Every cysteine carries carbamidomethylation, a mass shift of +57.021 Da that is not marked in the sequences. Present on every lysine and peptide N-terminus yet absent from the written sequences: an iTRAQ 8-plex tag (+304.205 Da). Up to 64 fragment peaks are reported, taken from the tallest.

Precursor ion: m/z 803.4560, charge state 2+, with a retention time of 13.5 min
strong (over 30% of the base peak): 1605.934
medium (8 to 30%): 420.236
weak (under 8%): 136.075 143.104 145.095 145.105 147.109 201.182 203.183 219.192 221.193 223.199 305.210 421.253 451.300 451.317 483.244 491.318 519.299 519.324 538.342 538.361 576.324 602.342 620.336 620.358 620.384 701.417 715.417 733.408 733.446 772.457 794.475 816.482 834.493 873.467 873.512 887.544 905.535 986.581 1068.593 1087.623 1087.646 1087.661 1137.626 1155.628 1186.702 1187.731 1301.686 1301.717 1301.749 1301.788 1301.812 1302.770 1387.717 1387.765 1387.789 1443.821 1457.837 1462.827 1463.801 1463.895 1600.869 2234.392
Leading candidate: DVTITAYSK (prob. 99%)
Modifications: only the fixed ones; Mass error: -16.2 ppm; Explained intensity: 67%; Taxon: Arachis hypogaea
Marked peaks:
  136.075 immonium Y
  420.236 b1
  451.317 y1
  491.318 a2
  519.299 b2
  538.342 y2
  602.342 b3-18
  620.358 b3
  701.417 y3
  715.417 b4-18
  733.446 b4
  772.457 y4
  794.475 parent-18^2
  816.482 b5-18
  834.493 b5
  873.512 y5
  905.535 b6
  986.581 y6
  1068.593 b7
  1087.623 y7
  1137.626 b8-18
  1155.628 b8
  1186.702 y8
  1605.934 parent

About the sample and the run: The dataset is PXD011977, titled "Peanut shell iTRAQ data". The biological material was derived from Arachis hypogaea. Experimental condition: run type: fraction series; material: shell; extract: high-pH reversed-phase peptide fraction; itraq channels: mixed treatment conditions. The sample was digested using trypsin. The experiment used TripleTOF 5600 as its mass spectrometer.